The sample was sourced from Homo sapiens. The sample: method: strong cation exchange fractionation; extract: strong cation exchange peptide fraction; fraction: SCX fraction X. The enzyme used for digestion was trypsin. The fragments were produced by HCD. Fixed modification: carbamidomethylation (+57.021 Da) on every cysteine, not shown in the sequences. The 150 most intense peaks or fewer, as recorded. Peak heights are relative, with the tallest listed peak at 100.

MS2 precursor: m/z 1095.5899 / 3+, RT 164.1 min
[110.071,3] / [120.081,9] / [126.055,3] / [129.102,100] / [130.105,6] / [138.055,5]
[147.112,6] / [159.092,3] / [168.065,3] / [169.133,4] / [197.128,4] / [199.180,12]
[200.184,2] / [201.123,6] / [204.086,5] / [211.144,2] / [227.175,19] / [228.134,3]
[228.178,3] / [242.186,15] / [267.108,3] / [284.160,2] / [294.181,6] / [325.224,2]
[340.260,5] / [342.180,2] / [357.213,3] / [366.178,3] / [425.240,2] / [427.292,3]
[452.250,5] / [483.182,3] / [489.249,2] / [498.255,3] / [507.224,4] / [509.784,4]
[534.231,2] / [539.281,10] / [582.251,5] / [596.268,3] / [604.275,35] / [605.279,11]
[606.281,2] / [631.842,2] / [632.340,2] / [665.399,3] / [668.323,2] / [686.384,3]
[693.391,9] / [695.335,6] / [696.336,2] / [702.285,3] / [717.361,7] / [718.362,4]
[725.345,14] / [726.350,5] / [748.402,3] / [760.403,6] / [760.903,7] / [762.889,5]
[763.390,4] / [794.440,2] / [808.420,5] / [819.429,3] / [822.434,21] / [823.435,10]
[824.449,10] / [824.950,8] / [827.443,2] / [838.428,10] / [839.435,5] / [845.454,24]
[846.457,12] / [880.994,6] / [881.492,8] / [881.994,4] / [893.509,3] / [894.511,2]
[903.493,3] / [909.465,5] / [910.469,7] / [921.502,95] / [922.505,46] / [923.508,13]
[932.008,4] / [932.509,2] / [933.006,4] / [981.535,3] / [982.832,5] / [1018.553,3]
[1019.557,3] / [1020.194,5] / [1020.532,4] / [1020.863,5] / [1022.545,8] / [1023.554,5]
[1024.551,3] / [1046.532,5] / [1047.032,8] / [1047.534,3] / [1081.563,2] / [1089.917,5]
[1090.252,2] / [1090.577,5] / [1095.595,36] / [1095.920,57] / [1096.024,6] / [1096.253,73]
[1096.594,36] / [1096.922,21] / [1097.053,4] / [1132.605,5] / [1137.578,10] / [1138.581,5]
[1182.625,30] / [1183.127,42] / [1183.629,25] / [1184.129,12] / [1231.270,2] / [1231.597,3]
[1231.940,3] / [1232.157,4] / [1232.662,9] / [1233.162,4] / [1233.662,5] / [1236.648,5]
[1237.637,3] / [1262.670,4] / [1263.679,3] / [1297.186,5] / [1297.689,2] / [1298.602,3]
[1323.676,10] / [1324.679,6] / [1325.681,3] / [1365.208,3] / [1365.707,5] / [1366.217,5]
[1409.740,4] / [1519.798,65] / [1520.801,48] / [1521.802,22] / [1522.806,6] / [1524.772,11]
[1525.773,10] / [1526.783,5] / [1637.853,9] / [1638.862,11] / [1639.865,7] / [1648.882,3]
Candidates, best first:
1. LILSEHEVPPFFDLKPVSVDLALGESGTFK (firm, 99%)
Precursor error: +3.0 ppm
Share of listed intensity explained: 73%
Organism: Homo sapiens
Assigned peaks: 147.112 [y1+]; 294.181 [y2+]; 452.250 [y4+]; 539.281 [y5+]; 668.323 [y6+]; 725.345 [y7+]; 838.428 [y8+]; 909.465 [y9+]; 1022.545 [y10+]; 1137.578 [y11+]; 1236.648 [y12+]; 1323.676 [y13+]; 1519.798 [y15+]; 760.403 [y15++]; 824.449 [y16++]; 880.994 [y17++]; 1182.625 [y22++]; 1232.157 [y23++]; 1365.208 [y25++]; 1020.194 [y28+++]; 227.175 [b2+]; 340.260 [b3+]; 427.292 [b4+]; 693.391 [b6+]; 822.434 [b7+]; 921.502 [b8+]; 1018.553 [b9+]; 509.784 [b9++]; 1262.670 [b11+]; 631.842 [b11++]; 1409.740 [b12+]; 1524.772 [b13+]; 762.889 [b13++]; 1637.853 [b14+]; 819.429 [b14++]; 932.008 [b16++]; 981.535 [b17++]; 129.102 [y1-H2O+]; 903.493 [b8-H2O+]; 199.180 [a2+]; 665.399 [a6+]; 794.440 [a7+]; 893.509 [a8+]; 1089.917 [p-NH3+++]; 169.133 [internal VP-CO]; 197.128 [internal VP]; 201.123 [internal LS]; 242.186 [internal LK]; 267.108 [internal EH]; 284.160 [internal PVS]; 325.224 [internal KPV]; 342.180 [internal PPF]; 357.213 [internal DLK]; 366.178 [internal HEV]; 483.182 [internal SEHE]; 489.249 [internal PPFF]; 498.255 [internal PVSVD]; 507.224 [internal PFFD]; 604.275 [internal PPFFD]; 717.361 [internal PPFFDL]; 748.402 [internal PFFDLK]; 110.071 [imm. H]; 120.081 [imm. F]; 130.105 [y1-H2O+ iso1]; 200.184 [a2+ iso1]; 228.178 [b2+ iso1]; 605.279 [internal PPFFD iso1]; 606.281 [internal PPFFD iso2]; 632.340 [b11++ iso1]; 718.362 [internal PPFFDL iso1]; 726.350 [y7+ iso1]; 760.903 [y15++ iso1]; 763.390 [b13++ iso1]; 823.435 [b7+ iso1]; 824.950 [y16++ iso1]; 839.435 [y8+ iso1]; 881.492 [y17++ iso1]; 881.994 [y17++ iso2]; 894.511 [a8+ iso1]; 922.505 [b8+ iso1]; 923.508 [b8+ iso2]; 932.509 [b16++ iso1]; 933.006 [b16++ iso2]; 1019.557 [b9+ iso1]; 1020.532 [y28+++ iso1]; 1020.863 [y28+++ iso2]; 1023.554 [y10+ iso1]; 1024.551 [y10+ iso2]; 1090.252 [p-NH3+++ iso1]; 1090.577 [p-NH3+++ iso2]; 1138.581 [y11+ iso1]; 1183.127 [y22++ iso1]; 1183.629 [y22++ iso2]; 1184.129 [y22++ iso3]; 1232.662 [y23++ iso1]; 1233.162 [y23++ iso2]; 1233.662 [y23++ iso3]; 1263.679 [b11+ iso1]; 1324.679 [y13+ iso1]; 1325.681 [y13+ iso2]; 1365.707 [y25++ iso1]; 1366.217 [y25++ iso2]; 1520.801 [y15+ iso1]; 1521.802 [y15+ iso2]; 1522.806 [y15+ iso3]; 1525.773 [b13+ iso1]; 1526.783 [b13+ iso2]; 1638.862 [b14+ iso1]; 1639.865 [b14+ iso2]